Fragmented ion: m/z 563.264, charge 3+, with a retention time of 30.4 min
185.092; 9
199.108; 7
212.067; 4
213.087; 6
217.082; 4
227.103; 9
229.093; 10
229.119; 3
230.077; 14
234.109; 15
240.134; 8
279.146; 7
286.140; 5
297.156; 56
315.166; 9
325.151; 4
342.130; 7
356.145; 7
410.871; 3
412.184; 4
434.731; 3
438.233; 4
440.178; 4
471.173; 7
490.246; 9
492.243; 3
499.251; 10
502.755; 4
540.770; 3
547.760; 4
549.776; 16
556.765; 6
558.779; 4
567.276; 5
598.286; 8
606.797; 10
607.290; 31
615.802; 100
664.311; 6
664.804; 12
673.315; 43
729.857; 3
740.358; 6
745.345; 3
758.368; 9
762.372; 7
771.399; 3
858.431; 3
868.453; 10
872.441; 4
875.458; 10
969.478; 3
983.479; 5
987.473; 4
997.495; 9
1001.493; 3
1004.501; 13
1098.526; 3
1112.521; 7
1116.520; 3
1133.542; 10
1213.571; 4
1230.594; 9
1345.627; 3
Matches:
- GDGIDPEEIRDKETN (99%)
Modifications: none | Formula: C68H110N20O30 | Calculated mass: 1686.7697 Da | Share of listed intensity explained: 66% | Bonds covered: 9 of 14 | Order not fixed by the main ion series: G1-D2, R10-E13, T14-N15
Ions assigned: 185.092: int. DP-CO, 199.108: int. PE-CO, 212.067: b3-H2O, 213.087: int. DP, 217.082: y2-NH3, 227.103: int. PE, 229.119: int. ID, 230.077: b3, 234.109: y2, 286.140: int. DGI, 325.151: b4-H2O, 342.130: int. DPE, 356.145: int. PEE, 438.233: y7(2+), 440.178: b5-H2O, 471.173: int. DPEE, 502.755: y8(2+), 567.276: y9(2+), 606.797: y10-H2O(2+), 607.290: y10-NH3(2+), 615.802: y10(2+), 664.311: y11-H2O(2+), 664.804: y11-NH3(2+), 673.315: y11(2+), 729.857: y12(2+), 740.358: int. PEEIRD, 745.345: y6-NH3, 758.368: y13(2+), 762.372: y6, 858.431: y7-NH3, 875.458: y7, 987.473: y8-NH3, 1004.501: y8, 1116.520: y9-NH3, 1133.542: y9, 1213.571: y10-NH3, 1230.594: y10, 1345.627: y11

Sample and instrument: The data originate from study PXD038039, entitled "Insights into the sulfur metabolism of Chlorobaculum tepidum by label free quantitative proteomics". This one is from Chlorobaculum tepidum TLS. The protease here was trypsin. The data were collected using HCD fragmentation.